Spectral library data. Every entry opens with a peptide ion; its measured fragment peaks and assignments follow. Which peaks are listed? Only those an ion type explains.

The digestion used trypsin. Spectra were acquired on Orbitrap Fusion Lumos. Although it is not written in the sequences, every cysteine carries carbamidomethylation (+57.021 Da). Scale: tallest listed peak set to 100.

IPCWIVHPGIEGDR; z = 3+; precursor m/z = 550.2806
<pre>
159.091,12.8 W immonium
175.118,46.1 y1
183.149,12.2 a2
230.095,12.8 y4-NH3++
372.187,67.7 y7++
444.170,18.8 internal PCW
460.199,11.5 internal CWI
512.585,54.2 y13+++
557.255,20.6 b4
589.294,11.2 y5
639.833,23.9 y11++
646.315,34.2 y6
656.322,18.2 internal PCWIV
719.848,25.0 y12++
743.367,100.0 y7
768.375,21.6 y13++
793.383,21.9 internal PCWIVH
880.425,35.8 y8
979.492,21.2 y9
</pre>
Assignment confidence: very high

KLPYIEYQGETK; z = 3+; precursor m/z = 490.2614
<pre>
129.102,40.4 y1-H2O
130.086,10.0 y1-NH3
136.076,100.0 Y immonium
147.113,23.2 y1
230.150,7.5 y2-H2O
233.128,18.0 internal PY-CO
248.161,32.7 y2
261.124,34.5 internal PY
292.130,11.0 internal YQ
359.192,6.4 y3-H2O
434.224,50.5 y4
474.305,28.9 a4
485.275,14.7 b4-NH3
502.301,27.5 b4
503.249,25.1 internal PYIE
544.273,10.2 y5-H2O
545.257,36.4 y5-NH3
562.283,22.4 y5
587.391,9.9 a5
598.360,7.2 b5-NH3
615.386,14.3 b5
716.433,9.4 a6
725.345,43.6 y6
744.427,14.9 b6
836.377,13.9 y7-H2O
854.386,20.9 y7
</pre>
Assignment confidence: very high

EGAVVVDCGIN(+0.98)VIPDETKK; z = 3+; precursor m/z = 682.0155
<pre>
187.070,13.0 b2
228.134,8.7 internal GAV
240.097,6.1 b3-H2O
258.108,16.3 b3
329.181,7.1 a4
333.086,7.7 internal DCG
339.165,20.2 b4-H2O
357.175,8.3 b4
359.191,6.9 y6++
438.233,8.9 b5-H2O
443.177,7.8 internal PDET
446.170,8.1 internal DCGI
456.244,6.1 b5
505.297,7.4 y4
571.270,11.1 internal PDETK
699.359,6.1 y6-H2O
717.381,100.0 y6
794.893,7.0 y14++
830.455,20.6 y7
929.524,10.9 y8
1044.554,33.9 y9
1214.653,11.0 y11
</pre>
Assignment confidence: very high

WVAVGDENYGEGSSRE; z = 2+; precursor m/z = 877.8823
<pre>
143.118,13.4 internal VA-CO
159.092,23.5 W immonium
171.114,13.0 internal VA
258.161,86.7 a2
286.156,61.6 b2
357.194,35.5 b3
535.251,25.4 y5
721.318,33.2 y7
884.383,20.5 y8
998.427,34.1 y9
1109.467,9.5 y10-H2O
1127.475,50.2 y10
1242.506,19.7 y11
1299.523,100.0 y12
1398.597,53.9 y13
1451.599,8.3 b14
1469.636,89.6 y14
</pre>
Assignment confidence: very high

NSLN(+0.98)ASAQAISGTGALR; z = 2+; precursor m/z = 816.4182
<pre>
173.128,13.0 internal SL-CO
174.087,16.0 a2
175.119,39.4 y1
184.071,9.3 b2-H2O
185.128,9.1 internal AI
201.123,15.2 internal SL
202.082,37.8 b2
229.119,10.0 internal LN(+0.98)
297.157,16.0 b3-H2O
298.141,12.2 b3-NH3
300.157,16.0 internal LN(+0.98)A
315.167,18.4 b3
316.150,9.3 internal SLN(+0.98)
413.168,9.3 b4-NH3
416.264,10.4 y4
430.195,13.9 b4
500.284,8.8 y5-NH3
557.302,11.1 y6-NH3
574.332,18.7 y6
661.366,67.7 y7
774.450,54.4 y8
845.488,78.2 y9
956.520,11.9 y10-NH3
973.547,76.4 y10
1044.585,67.9 y11
1131.620,100.0 y12
1202.657,59.4 y13
1317.684,76.8 y14
1430.777,9.7 y15
</pre>
Assignment confidence: very high